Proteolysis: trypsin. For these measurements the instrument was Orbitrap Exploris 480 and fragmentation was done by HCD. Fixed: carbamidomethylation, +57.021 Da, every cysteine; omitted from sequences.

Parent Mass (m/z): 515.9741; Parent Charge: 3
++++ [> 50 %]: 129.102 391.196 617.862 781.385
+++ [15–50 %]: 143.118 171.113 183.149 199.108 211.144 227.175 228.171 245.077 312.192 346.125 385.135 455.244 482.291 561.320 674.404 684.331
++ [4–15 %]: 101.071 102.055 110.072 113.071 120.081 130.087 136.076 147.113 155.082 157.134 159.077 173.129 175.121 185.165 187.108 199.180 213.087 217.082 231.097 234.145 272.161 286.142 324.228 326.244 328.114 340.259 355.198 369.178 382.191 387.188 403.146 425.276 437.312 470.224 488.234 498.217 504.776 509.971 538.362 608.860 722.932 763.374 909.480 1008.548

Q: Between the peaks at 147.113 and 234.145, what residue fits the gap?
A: A difference of 87.032 is observed; it matches serine (S), residue mass 87.032.

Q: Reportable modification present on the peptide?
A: No modifications to list.

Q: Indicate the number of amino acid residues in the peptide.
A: Length: 14 residues.

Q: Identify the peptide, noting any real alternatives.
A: TPILIVKPPSEHSK [0.99]

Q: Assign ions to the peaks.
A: 102.055 (immonium E) | 110.072 (immonium H) | 129.102 (y1-H2O) | 130.087 (y1-NH3) | 147.113 (y1) | 171.113 (a2) | 183.149 (internal-PI-CO) | 199.108 (b2) | 199.180 (internal-IL-CO) | 211.144 (internal-PI) | 217.082 (internal-SE) | 227.175 (internal-IL) | 228.171 (internal-VK) | 234.145 (y2) | 312.192 (b3) | 324.228 (internal-PIL) | 326.244 (internal-LIV) | 340.259 (internal-ILI) | 382.191 (y7-H2O²⁺) | 391.196 (y7²⁺) | 425.276 (b4) | 437.312 (internal-PILI) | 455.244 (y8²⁺) | 482.291 (y13³⁺) | 504.776 (y9²⁺) | 509.971 (prec-H2O³⁺) | 538.362 (b5) | 561.320 (y10²⁺) | 608.860 (y11-H2O²⁺) | 617.862 (y11²⁺) | 674.404 (y12²⁺) | 684.331 (y6) | 722.932 (y13²⁺) | 763.374 (y7-H2O) | 781.385 (y7) | 909.480 (y8) | 1008.548 (y9)